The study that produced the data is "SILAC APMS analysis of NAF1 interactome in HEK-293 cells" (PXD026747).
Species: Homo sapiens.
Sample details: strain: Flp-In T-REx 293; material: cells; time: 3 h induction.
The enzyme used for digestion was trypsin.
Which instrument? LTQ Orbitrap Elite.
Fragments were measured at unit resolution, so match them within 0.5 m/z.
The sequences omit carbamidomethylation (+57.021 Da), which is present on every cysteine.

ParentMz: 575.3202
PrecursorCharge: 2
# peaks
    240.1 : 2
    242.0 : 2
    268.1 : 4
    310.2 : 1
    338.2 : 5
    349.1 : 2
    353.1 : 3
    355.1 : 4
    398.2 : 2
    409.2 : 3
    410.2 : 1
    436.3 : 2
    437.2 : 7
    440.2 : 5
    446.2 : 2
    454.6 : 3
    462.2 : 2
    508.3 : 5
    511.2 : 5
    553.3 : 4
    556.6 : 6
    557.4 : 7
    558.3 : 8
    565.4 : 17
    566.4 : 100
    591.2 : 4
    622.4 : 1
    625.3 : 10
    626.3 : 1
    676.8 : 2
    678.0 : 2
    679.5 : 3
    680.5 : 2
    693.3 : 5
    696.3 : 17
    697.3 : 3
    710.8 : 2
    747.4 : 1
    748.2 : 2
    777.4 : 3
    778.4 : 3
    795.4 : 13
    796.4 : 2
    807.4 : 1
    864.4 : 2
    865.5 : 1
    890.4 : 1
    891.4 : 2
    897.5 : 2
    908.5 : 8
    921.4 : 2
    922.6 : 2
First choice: QLIVANAGDSR[Label:13C(6)]
How sure: 99%
Next best: none found
Mods: a heavy SILAC label on R11 | Formula: C41[13C]6H82N16O17 | Precursor mass error: +1.2 ppm | Share of listed intensity explained: 66% | Bond coverage: 6 of 10 | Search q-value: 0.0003 | Protein's organism: Homo sapiens | Observed mass: 1148.626 Da
Fragment ions: 242.0 b2, 268.1 y2, 338.2 b3-NH3, 355.1 b3, 437.2 b4-NH3, 440.2 y4, 508.3 b5-NH3, 566.4 precursor-H2O(2+), 625.3 y6, 626.3 y6 isotope, 693.3 b7-NH3, 696.3 y7, 697.3 y7 isotope, 777.4 y8-H2O, 795.4 y8, 796.4 y8 isotope, 864.4 b9-H2O, 908.5 y9